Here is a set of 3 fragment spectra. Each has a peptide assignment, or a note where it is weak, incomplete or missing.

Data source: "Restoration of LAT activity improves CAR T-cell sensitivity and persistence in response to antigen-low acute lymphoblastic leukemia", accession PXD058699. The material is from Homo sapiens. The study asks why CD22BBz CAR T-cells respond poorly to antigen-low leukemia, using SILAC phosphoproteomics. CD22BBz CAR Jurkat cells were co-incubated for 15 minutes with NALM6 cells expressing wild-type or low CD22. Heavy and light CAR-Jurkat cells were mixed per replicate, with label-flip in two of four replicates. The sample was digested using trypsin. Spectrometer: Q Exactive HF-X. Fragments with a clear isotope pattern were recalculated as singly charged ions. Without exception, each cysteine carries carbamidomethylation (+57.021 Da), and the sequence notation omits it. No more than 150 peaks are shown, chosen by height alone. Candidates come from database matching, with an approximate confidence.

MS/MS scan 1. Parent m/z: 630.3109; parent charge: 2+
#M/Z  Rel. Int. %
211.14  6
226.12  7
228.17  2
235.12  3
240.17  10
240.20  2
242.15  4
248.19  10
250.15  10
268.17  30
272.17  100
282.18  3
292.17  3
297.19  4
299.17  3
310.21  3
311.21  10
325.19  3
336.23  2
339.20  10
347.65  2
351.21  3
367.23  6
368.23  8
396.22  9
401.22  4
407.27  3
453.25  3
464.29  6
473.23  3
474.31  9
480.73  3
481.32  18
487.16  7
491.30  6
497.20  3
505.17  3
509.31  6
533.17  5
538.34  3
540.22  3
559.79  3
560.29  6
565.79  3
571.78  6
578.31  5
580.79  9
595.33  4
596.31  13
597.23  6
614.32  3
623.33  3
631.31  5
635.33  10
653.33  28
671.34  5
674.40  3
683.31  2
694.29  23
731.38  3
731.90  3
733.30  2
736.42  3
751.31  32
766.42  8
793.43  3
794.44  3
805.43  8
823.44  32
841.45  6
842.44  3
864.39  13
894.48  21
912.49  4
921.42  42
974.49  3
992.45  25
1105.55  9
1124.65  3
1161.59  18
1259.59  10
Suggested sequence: GPLAGLGPGST[Phospho]PR (confidence 90%); alternatively GPLAGLGPGS[Phospho]TPR (confidence 10%)
Identified fragments for the first candidate:
272.17	y(2)+ +PR
540.22	y(4)+ +ST[Phospho]
597.23	y(5)+ +G
694.29	y(6)+ +P
347.65	y(6)++
751.31	y(7)+ +G
864.39	y(8)+ +L
921.42	y(9)+ +G
992.45	y(10)+ +A
1105.55	y(11)+ +L
268.17	b(3)+ +GPL
339.20	b(4)+ +A
396.22	b(5)+ +G
509.31	b(6)+ +L
596.31	y(6)-H3PO4+
653.33	y(7)-H3PO4+
733.30	y(7)-H2O+
766.42	y(8)-H3PO4+
823.44	y(9)-H3PO4+
894.48	y(10)-H3PO4+
250.15	b(3)-H2O+
491.30	b(6)-H2O+
240.17	a(3)+
311.21	a(4)+
368.23	a(5)+
481.32	a(6)+
211.14	int(PL)
242.15	int(LAG)
282.18	int(PLA)
299.17	int(AGLG)
325.19	int(GLGP)

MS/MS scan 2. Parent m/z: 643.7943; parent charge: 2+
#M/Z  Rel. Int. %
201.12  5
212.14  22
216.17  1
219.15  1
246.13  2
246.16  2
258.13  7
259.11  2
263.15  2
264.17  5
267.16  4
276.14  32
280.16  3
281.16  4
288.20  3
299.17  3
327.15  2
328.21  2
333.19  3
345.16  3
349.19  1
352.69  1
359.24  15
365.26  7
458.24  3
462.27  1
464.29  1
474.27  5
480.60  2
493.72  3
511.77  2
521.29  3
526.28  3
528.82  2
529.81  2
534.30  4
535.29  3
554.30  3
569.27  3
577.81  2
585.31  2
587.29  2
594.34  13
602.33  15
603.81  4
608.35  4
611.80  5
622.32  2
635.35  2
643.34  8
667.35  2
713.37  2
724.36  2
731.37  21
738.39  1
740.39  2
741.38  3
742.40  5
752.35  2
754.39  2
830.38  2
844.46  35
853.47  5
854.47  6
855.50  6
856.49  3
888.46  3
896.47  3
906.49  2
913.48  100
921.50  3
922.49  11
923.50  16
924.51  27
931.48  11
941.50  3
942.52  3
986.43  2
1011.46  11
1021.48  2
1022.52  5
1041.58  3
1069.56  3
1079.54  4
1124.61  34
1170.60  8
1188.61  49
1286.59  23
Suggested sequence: M[Oxidation]KS[Phospho]LEQDALR (confidence 99%)
Identified fragments:
288.20	y(2)+ +LR
359.24	y(3)+ +A
474.27	y(4)+ +D
602.33	y(5)+ +Q
731.37	y(6)+ +E
844.46	y(7)+ +L
1011.46	y(8)+ +S[Phospho]
276.14	b(2)+ +M[Oxidation]K
913.48	y(8)-H3PO4+
1041.58	y(9)-H3PO4+
521.29	y(9)-H3PO4++
212.14	b(2)-CH4SO+
258.13	b(2)-H2O+
259.11	b(2)-NH3+
345.16	b(3)-H3PO4+
458.24	b(4)-H3PO4+
587.29	b(5)-H3PO4+
830.38	b(7)-H3PO4+
611.80	precursor-CH4SO++
1286.59	precursor+

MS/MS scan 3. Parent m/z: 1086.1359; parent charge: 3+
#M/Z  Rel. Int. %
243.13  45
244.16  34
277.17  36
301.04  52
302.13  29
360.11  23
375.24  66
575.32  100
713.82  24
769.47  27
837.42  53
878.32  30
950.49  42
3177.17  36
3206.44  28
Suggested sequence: SVDYNMPRS[Phospho]PVEMDEDFDVIFDPYAPK (confidence 55%); alternatively another sequence or form (confidence 45%)
Identified fragments:
244.16	y(2)+ +PK
575.32	y(5)+ +PYA
837.42	y(7)+ +FD
950.49	y(8)+ +I
302.13	b(3)+ +SVD
360.11	int(DED)